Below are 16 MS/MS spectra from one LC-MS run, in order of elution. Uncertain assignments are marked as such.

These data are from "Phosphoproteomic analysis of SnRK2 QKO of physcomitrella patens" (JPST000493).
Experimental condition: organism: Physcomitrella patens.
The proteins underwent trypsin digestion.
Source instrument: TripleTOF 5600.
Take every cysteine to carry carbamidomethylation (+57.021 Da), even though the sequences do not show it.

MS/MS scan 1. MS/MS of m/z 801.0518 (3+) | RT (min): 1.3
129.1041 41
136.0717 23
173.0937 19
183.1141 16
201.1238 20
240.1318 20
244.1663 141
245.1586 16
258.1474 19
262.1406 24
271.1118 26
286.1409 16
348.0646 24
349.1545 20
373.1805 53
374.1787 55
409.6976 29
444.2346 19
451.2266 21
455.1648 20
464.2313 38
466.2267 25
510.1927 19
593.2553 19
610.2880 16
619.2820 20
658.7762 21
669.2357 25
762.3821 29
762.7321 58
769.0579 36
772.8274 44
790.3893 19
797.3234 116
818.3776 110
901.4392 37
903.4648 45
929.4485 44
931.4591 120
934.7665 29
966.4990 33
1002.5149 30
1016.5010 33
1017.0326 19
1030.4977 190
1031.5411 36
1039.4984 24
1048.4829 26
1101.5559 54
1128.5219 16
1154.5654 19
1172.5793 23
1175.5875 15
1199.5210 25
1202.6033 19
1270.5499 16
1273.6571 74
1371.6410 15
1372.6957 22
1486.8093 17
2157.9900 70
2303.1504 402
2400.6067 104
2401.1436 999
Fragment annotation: y2 at 244.1663, y10 at 1199.5210, y11 at 1270.5499, y12 at 1371.6410, b4 at 464.2313, b7 at 818.3776, b7++ at 409.6976, b8 at 931.4591, b8++ at 466.2267, b11 at 1202.6033, b12 at 1273.6571, b19 at 2157.9900, y5-H3PO4++ at 286.1409, y9-H3PO4 at 1030.4977, y10-H3PO4 at 1101.5559, y11-H3PO4 at 1172.5793, y13-H3PO4 at 1372.6957, a7 at 790.3893, a8 at 903.4648, prec at 2401.1436
Rank 1: YSGREPQLVTAATTTRS(ph)EEPK (0.40); or YSGREPQLVTAATT(ph)TRSEEPK (0.15); or YSGREPQLVTAATTT(ph)RSEEPK (0.15); or YSGREPQLVTAAT(ph)TTRSEEPK (0.15)

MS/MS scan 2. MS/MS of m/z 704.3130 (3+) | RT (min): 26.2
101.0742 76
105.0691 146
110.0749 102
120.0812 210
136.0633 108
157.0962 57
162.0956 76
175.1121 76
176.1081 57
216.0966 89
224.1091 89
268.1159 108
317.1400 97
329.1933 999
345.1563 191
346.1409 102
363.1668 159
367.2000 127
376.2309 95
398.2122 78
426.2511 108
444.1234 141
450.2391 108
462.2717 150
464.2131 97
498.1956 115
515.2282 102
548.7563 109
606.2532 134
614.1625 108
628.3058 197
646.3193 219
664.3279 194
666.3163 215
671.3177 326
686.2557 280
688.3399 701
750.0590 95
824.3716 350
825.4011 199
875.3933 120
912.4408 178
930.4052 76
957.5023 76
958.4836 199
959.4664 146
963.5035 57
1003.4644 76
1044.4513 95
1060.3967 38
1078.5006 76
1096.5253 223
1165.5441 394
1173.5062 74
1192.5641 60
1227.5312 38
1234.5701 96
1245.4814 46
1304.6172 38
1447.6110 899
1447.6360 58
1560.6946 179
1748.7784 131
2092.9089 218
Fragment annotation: y3 at 329.1933, y6 at 688.3399, y7 at 825.4011, y8 at 912.4408, y10 at 1096.5253, y10++ at 548.7563, y13 at 1447.6110, y14 at 1560.6946, y15++ at 824.3716, y16 at 1748.7784, b3 at 363.1668, b4 at 464.2131, b6 at 664.3279, y6-NH3 at 671.3177, y10-H2O at 1078.5006, y11-H3PO4 at 1165.5441, y11-H2O at 1245.4814, y17-NH3++ at 930.4052, b3-H2O at 345.1563, b3-NH3 at 346.1409, b6-H2O at 646.3193, internal-SQ at 216.0966, immonium F at 120.0812
Rank 1: FSQTSLPSS(ph)PSSHPFDGPR (0.90); or FSQTSLPS(ph)SPSSHPFDGPR (0.05)
Chemical formula: C89H132N25O33P
Precursor mass error: +0.7 ppm
Explained intensity: 58%

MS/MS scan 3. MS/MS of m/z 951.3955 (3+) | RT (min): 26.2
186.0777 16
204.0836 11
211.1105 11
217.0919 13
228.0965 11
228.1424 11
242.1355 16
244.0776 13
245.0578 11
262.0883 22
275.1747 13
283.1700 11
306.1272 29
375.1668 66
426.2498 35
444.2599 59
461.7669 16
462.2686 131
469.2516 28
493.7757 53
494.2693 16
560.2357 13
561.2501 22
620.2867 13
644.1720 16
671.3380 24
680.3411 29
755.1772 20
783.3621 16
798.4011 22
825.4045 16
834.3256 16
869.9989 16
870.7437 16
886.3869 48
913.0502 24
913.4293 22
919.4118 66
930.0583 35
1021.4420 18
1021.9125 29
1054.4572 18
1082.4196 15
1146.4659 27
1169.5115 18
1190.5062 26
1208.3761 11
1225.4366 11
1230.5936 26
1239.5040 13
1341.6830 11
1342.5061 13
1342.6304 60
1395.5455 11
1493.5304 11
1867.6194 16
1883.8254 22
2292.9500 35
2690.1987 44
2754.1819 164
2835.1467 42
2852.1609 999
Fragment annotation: y10 at 1230.5936, y19++ at 1146.4659, y20++ at 1239.5040, b3 at 375.1668, b4 at 561.2501, b12 at 1493.5304, y11-NH3 at 1342.6304, y18-NH3++ at 1054.4572, y20-H3PO4++ at 1190.5062, b2-NH3 at 211.1105, b12-H3PO4 at 1395.5455, prec-CH4SO+++ at 930.0583, prec at 2852.1609
Rank 1: LNM(ox)WS(ph)YGDVESDEEDTPRRPM(ox)GR (0.30); or LNM(ox)WSYGDVES(ph)DEEDTPRRPM(ox)GR (0.20); or LNM(ox)WSY(ph)GDVESDEEDTPRRPM(ox)GR (0.05)

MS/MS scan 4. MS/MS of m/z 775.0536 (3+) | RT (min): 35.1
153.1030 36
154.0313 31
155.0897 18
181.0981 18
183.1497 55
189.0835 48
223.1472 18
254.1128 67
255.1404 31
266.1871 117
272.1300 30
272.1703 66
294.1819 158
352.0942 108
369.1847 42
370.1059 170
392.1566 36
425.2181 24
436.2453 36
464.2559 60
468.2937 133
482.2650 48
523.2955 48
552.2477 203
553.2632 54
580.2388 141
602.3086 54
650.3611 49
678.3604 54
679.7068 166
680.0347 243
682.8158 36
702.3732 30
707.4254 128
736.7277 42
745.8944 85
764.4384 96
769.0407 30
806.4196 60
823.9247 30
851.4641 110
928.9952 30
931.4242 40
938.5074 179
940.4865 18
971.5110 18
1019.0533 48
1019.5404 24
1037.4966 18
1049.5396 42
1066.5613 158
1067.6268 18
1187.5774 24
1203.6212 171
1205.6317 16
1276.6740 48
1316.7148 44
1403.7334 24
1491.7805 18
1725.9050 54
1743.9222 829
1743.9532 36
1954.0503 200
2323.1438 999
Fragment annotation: y2 at 272.1703, y4 at 468.2937, y7 at 707.4254, y8 at 764.4384, y9 at 851.4641, y10 at 938.5074, y11 at 1066.5613, y12 at 1203.6212, y12++ at 602.3086, y13 at 1316.7148, y14 at 1403.7334, y14++ at 702.3732, y15++ at 745.8944, y17++ at 823.9247, y18 at 1743.9222, y19++ at 928.9952, y20 at 1954.0503, b2 at 189.0835, b3 at 370.1059, b5 at 580.2388, y2-NH3 at 255.1404, y11-NH3 at 1049.5396, y18-H2O at 1725.9050, y21-H3PO4++ at 1019.0533, b3-H2O at 352.0942, b5-H3PO4 at 482.2650, prec-H2O+++ at 769.0407, prec at 2323.1438, internal-PVP at 294.1819, internal-T(ph)PI at 392.1566
Rank 1: STT(ph)PIPGVSSLHQSSGPAAPVPR (0.90)
Chemical formula: C97H160N29O35P
Precursor mass error: +0.9 ppm
Explained intensity: 71%

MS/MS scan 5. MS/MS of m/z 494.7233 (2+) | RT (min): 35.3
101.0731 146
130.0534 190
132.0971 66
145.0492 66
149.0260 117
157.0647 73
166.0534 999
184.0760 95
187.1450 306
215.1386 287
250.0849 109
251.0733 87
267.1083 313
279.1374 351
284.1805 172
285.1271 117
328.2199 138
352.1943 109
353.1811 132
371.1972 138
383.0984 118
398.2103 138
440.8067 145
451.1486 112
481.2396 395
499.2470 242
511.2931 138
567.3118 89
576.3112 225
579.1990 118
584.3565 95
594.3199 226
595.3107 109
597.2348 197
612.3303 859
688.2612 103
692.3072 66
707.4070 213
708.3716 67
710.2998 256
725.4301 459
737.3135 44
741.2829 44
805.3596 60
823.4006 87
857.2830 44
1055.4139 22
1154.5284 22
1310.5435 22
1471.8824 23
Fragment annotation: y1 at 166.0534, y2 at 279.1374, b2 at 215.1386, b5 at 597.2348, b6 at 710.2998, b7 at 823.4006, b4-H3PO4 at 371.1972, b5-H3PO4 at 499.2470, b6-H3PO4 at 612.3303, b6-H2O at 692.3072, b7-H3PO4 at 725.4301, a2 at 187.1450, internal-SS(ph)Q at 383.0984
Rank 1: TLSS(ph)QLIM(ox) (0.50); or TLS(ph)SQLIM(ox) (0.50)

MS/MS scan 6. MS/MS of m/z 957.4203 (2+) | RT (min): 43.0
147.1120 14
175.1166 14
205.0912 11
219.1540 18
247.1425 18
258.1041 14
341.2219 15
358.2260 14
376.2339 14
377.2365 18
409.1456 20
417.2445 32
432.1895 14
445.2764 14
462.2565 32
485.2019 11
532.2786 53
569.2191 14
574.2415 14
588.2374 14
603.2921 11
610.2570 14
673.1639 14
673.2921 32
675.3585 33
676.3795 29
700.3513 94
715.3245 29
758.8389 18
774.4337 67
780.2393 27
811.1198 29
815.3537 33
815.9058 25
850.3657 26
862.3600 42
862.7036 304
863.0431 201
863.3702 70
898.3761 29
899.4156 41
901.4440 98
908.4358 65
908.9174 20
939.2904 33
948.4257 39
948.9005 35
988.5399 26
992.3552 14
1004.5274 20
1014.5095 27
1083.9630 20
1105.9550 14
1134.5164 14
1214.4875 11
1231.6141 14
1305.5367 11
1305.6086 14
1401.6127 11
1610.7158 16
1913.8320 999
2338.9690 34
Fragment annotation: y1 at 175.1166, y3 at 417.2445, y4 at 532.2786, y6 at 700.3513, y8 at 901.4440, y9 at 1014.5095, b11 at 1214.4875, y14-H3PO4++ at 758.8389, prec-H3PO4++ at 908.4358, prec-H2O++ at 948.4257, prec-NH3++ at 948.9005, prec at 1913.8320
Rank 1: LSVDGNM(ox)S(ph)ISNPADLER (0.85)
Chemical formula: C74H125N22O33PS
Precursor mass error: +1.2 ppm
Explained intensity: 49%

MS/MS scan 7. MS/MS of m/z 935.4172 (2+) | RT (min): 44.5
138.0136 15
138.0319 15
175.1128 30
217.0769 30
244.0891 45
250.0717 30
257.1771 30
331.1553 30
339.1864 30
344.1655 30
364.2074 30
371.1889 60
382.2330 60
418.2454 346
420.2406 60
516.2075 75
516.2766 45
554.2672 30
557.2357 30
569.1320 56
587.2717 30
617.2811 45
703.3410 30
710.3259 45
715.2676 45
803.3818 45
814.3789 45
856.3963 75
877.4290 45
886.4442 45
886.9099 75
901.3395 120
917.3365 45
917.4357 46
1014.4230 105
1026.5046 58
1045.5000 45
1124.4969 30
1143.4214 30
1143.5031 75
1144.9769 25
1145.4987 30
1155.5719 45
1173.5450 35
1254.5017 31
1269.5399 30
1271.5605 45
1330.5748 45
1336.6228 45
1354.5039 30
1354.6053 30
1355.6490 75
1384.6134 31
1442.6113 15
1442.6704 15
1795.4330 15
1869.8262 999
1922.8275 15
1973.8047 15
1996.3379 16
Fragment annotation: y6 at 715.2676, y8 at 901.3395, y9 at 1014.4230, y12 at 1384.6134, b2 at 244.0891, b7 at 856.3963, b9 at 1026.5046, b10 at 1155.5719, y10-H3PO4 at 1045.5000, y11-H3PO4 at 1173.5450, y11-NH3 at 1254.5017, y11-H3PO4++ at 587.2717, b6-NH3 at 710.3259, prec-H3PO4++ at 886.4442, prec at 1869.8262, internal-ELQ at 371.1889
Rank 1: ENLELQELGETGSS(ph)QR (0.45); or ENLELQELGETGS(ph)SQR (0.35); or ENLELQELGET(ph)GSSQR (0.15)

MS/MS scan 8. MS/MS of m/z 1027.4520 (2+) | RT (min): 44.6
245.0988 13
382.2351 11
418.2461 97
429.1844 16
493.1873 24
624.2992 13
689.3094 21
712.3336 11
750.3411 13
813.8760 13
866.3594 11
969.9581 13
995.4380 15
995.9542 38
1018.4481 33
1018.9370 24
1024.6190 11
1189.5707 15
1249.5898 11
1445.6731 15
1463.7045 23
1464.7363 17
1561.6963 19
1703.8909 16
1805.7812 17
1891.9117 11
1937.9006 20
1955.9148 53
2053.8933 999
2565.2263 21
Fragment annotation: y15 at 1561.6963, y17 at 1805.7812, b4 at 493.1873, b6 at 689.3094, y6-H3PO4 at 624.2992, prec-H2O++ at 1018.4481, prec-NH3++ at 1018.9370, prec at 2053.8933
Rank 1: (pyro)-QHPM(ox)PVSVEAIGSSSS(ph)SFK (0.15); or (pyro)-QHPM(ox)PVSVEAIGSSSSS(ph)FK (0.15); or (pyro)-QHPM(ox)PVSVEAIGSS(ph)SSSFK (0.15); or (pyro)-QHPM(ox)PVSVEAIGSSS(ph)SSFK (0.15)

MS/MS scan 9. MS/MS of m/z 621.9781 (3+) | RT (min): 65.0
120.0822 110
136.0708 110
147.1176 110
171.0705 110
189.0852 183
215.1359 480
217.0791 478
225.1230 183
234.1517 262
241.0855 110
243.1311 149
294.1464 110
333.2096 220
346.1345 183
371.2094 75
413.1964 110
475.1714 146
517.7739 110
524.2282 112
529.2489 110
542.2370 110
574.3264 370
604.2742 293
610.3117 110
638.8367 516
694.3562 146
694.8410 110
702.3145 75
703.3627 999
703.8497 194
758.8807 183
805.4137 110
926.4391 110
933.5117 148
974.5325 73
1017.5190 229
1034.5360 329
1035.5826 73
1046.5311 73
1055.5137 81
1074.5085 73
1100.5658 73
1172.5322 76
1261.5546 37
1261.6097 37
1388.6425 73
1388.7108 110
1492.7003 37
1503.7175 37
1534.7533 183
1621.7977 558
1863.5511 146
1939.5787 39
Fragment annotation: y3 at 333.2096, y8 at 933.5117, y9 at 1034.5360, y9++ at 517.7739, y10++ at 574.3264, y11++ at 638.8367, y12++ at 703.3627, y13 at 1534.7533, y14 at 1621.7977, b2 at 243.1311, y9-NH3 at 1017.5190, y12-NH3 at 1388.7108, y12-H2O++ at 694.3562, y12-NH3++ at 694.8410, y13-H2O++ at 758.8807, b2-H2O at 225.1230, a2 at 215.1359, internal-TS at 189.0852, internal-SE at 217.0791
Rank 1: ELSEEELTSLRDEVSK (0.99)
Chemical formula: C77H130N20O33
Precursor mass error: +0.8 ppm
Explained intensity: 61%

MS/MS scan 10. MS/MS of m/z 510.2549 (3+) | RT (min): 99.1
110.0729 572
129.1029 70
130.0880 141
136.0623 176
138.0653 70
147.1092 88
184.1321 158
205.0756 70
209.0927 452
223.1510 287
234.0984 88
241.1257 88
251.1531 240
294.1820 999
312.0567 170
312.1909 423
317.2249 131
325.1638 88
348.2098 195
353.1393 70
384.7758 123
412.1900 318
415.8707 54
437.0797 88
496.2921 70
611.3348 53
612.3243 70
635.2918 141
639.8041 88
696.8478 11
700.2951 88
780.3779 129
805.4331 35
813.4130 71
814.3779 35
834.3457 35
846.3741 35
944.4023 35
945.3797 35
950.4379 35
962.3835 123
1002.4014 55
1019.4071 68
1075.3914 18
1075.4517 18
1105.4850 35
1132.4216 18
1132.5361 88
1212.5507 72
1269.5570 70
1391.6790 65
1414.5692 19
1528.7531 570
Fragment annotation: y11++ at 639.8041, y12 at 1391.6790, b2 at 251.1531, b8 at 950.4379, b10 at 1212.5507, b11 at 1269.5570, b11++ at 635.2918, y1-H2O at 129.1029, y1-NH3 at 130.0880, y10-H2O at 1132.5361, a2 at 223.1510, prec at 1528.7531, immonium H at 110.0729
Rank 1: HLQGDRQDFDGLK (0.90)
Chemical formula: C65H101N21O22
Precursor mass error: -0.1 ppm
Explained intensity: 33%

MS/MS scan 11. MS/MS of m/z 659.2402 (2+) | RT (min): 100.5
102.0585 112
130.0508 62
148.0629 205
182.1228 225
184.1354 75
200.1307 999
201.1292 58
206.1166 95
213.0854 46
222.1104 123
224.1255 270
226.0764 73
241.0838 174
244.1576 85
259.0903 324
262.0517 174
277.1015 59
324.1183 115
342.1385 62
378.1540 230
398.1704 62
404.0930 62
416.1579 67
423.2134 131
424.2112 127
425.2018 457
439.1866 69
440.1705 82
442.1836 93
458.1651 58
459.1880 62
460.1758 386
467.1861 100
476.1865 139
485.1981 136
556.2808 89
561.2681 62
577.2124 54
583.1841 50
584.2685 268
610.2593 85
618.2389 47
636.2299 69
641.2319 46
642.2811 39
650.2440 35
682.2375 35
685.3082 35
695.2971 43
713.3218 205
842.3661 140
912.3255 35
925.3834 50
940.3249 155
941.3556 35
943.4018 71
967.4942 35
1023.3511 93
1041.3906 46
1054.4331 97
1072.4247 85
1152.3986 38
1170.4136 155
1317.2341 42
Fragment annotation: y1 at 148.0629, y2 at 277.1015, y3 at 378.1540, y5 at 636.2299, b6 at 583.1841, b7 at 682.2375, b9 at 940.3249, b10 at 1041.3906, b11 at 1170.4136, y1-H2O at 130.0508, y2-H2O at 259.0903, b6-H3PO4 at 485.1981, b7-H3PO4 at 584.2685, b8-H3PO4 at 713.3218, b9-H3PO4 at 842.3661, b10-H3PO4 at 943.4018, b10-H2O at 1023.3511, b11-H3PO4 at 1072.4247, b11-H2O at 1152.3986, a9 at 912.3255, prec-H3PO4++ at 610.2593, prec-H2O++ at 650.2440
Rank 1: SGAAS(ph)EVEETEE (0.95)
Chemical formula: C48H77N12O29P
Precursor mass error: +0.1 ppm
Explained intensity: 33%

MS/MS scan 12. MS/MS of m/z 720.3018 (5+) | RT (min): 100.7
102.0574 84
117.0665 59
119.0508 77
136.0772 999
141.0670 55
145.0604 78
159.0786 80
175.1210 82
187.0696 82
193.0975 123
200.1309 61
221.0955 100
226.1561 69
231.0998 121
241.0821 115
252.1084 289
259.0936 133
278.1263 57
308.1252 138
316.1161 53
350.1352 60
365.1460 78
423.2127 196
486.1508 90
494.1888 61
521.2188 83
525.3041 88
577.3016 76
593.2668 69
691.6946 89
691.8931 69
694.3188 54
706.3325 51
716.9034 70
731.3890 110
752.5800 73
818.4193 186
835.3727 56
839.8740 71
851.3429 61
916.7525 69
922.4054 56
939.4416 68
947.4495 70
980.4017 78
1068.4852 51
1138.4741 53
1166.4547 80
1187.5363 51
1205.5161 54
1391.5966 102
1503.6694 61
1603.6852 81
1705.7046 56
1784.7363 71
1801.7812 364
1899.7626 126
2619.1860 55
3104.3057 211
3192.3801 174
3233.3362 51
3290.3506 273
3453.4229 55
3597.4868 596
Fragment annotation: y1 at 175.1210, y4 at 525.3041, y9 at 1166.4547, y13++ at 851.3429, y15 at 1899.7626, y19++ at 1205.5161, y25 at 3104.3057, y26 at 3233.3362, y27 at 3290.3506, y28 at 3453.4229, b2 at 145.0604, b3 at 308.1252, b4 at 365.1460, b5 at 494.1888, y8-H3PO4 at 939.4416, y9-H3PO4 at 1068.4852, y13-H3PO4 at 1603.6852, y15-H3PO4 at 1801.7812, y22-H3PO4 at 2619.1860, y25-H3PO4++ at 1503.6694, y27-H3PO4 at 3192.3801, a2 at 117.0665, prec-NH3^5 at 716.9034, prec at 3597.4868, internal-PK at 226.1561, internal-EE-CO at 231.0998, internal-EE-H2O at 241.0821, internal-EE at 259.0936, internal-GEE at 316.1161, internal-YGE at 350.1352, immonium Y at 136.0772
Rank 1: SGYGEEEESGYREPKPTYNEEES(ph)EESGHRR (0.50); or SGYGEEEESGYREPKPTYNEEESEES(ph)GHRR (0.40)

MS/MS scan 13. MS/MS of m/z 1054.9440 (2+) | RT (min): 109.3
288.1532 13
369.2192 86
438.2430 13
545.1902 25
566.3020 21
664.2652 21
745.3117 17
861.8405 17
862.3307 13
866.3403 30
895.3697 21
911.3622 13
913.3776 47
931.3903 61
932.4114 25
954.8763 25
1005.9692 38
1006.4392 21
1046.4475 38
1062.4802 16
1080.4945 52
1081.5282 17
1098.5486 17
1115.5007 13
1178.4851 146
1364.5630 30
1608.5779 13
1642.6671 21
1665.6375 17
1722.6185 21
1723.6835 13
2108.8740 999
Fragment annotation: y3 at 369.2192, y7 at 866.3403, y10 at 1178.4851, y12 at 1364.5630, y15 at 1665.6375, y16++ at 861.8405, y17++ at 911.3622, y18++ at 954.8763, b3 at 288.1532, b10 at 931.3903, b12 at 1115.5007, y4-H3PO4 at 438.2430, y5-H3PO4 at 566.3020, y10-H3PO4 at 1080.4945, b10-H2O at 913.3776, b17-H3PO4 at 1642.6671, b17-H2O at 1722.6185, prec-H3PO4++ at 1005.9692, prec-NH3++ at 1046.4475, prec at 2108.8740
Rank 1: SLSVGGDEGEPSQSDQS(ph)PPR (0.98)
Chemical formula: C81H130N25O39P
Precursor mass error: +1.9 ppm
Explained intensity: 89%

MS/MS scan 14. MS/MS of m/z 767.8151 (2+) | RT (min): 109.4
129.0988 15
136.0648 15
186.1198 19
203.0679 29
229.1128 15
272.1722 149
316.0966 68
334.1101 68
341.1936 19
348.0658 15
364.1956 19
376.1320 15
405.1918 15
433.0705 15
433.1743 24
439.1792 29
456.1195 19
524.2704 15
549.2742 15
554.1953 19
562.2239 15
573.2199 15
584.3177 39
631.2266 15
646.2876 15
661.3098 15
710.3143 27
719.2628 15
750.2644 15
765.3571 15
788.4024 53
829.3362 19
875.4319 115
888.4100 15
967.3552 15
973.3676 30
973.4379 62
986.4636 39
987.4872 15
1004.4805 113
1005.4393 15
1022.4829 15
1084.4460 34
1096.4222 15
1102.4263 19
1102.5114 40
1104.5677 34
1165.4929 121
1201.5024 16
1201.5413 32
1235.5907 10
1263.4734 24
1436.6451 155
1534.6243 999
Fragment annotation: y2 at 272.1722, y3 at 439.1792, y4 at 554.1953, y8 at 973.4379, y10 at 1201.5413, y12++ at 710.3143, b2 at 203.0679, b3 at 334.1101, b4 at 433.1743, b5 at 562.2239, b11 at 1263.4734, y3-H3PO4 at 341.1936, y5-H3PO4 at 584.3177, y7-H3PO4 at 788.4024, y8-H3PO4 at 875.4319, y9-H3PO4 at 1004.4805, y9-H2O at 1084.4460, y12-H3PO4++ at 661.3098, b3-H2O at 316.0966, b11-H3PO4 at 1165.4929
Rank 1: DSMVESGFKDS(ph)PR (0.99)
Chemical formula: C60H96N17O26PS
Precursor mass error: -0.9 ppm
Explained intensity: 38%

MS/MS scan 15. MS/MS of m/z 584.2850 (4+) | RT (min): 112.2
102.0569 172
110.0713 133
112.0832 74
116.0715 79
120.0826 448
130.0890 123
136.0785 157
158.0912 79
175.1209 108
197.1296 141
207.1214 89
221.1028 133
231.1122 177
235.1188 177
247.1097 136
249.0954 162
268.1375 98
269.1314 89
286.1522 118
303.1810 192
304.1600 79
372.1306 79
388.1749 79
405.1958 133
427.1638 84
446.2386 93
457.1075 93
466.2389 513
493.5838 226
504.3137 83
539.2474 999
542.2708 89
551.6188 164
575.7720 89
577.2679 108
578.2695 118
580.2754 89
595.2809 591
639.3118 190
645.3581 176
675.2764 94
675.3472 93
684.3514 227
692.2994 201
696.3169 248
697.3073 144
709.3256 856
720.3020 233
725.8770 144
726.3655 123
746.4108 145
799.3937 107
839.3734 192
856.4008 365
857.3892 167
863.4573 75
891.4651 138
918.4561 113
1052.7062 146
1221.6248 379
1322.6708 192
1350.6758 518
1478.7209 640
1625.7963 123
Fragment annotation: y1 at 175.1209, y2 at 303.1810, y3 at 466.2389, y4 at 595.2809, y5 at 709.3256, y6 at 856.4008, b2 at 249.0954, b3 at 405.1958, b5 at 639.3118, b10 at 1221.6248, b11 at 1350.6758, b12 at 1478.7209, b12+++ at 493.5838, b13 at 1625.7963, y1-NH3 at 158.0912, y2-NH3 at 286.1522, y4-H2O at 577.2679, y5-NH3 at 692.2994, y6-NH3 at 839.3734, b3-NH3 at 388.1749, b7-NH3 at 891.4651, b7-NH3++ at 446.2386, a2 at 221.1028, a11 at 1322.6708, internal-PH at 235.1188, immonium H at 110.0713, immonium F at 120.0826, immonium Y at 136.0785
Rank 1: (pyro)-QHRPHIRPSEEQFNEYQR (0.99)
Chemical formula: C101H148N34O31
Precursor mass error: +2.5 ppm
Explained intensity: 57%

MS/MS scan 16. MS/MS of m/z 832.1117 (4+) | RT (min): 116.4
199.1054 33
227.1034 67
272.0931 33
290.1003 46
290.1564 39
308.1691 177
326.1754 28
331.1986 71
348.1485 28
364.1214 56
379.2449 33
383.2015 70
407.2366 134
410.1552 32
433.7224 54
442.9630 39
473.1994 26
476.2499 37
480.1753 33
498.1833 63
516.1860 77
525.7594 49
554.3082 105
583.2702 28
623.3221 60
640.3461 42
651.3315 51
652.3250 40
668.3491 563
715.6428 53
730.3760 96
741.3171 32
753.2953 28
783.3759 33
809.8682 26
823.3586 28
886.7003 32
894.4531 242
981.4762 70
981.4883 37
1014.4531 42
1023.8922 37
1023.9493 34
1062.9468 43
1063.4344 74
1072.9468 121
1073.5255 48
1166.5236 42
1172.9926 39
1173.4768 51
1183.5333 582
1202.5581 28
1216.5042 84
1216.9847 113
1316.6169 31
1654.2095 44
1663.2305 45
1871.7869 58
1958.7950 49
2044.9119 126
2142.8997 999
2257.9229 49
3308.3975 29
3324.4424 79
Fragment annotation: y3 at 331.1986, y6 at 741.3171, y16 at 1871.7869, y17 at 1958.7950, y19 at 2142.8997, y20 at 2257.9229, y21++ at 1172.9926, y22++ at 1216.5042, y24+++ at 886.7003, b3 at 308.1691, b4 at 407.2366, b5 at 554.3082, b6 at 668.3491, b7++ at 383.2015, b8 at 894.4531, b9 at 981.4762, b11 at 1183.5333, y7-H3PO4 at 730.3760, y10-H3PO4 at 1073.5255, y11-H3PO4 at 1202.5581, y12-H3PO4 at 1316.6169, y19-H3PO4 at 2044.9119, y19-H2O++ at 1062.9468, y19-NH3++ at 1063.4344, b3-H2O at 290.1564, b6-NH3 at 651.3315, b10-H2O++ at 525.7594, b11-NH3 at 1166.5236, b11-H2O++ at 583.2702, a4 at 379.2449, internal-PE at 227.1034, internal-SSD at 290.1003, internal-PSSSN at 473.1994
Rank 1: AVHVFNPESSDPSSSNQQNEDEVSSRS(ph)PSK (0.75); or AVHVFNPESSDPSSSNQQNEDEVSS(ph)RSPSK (0.15)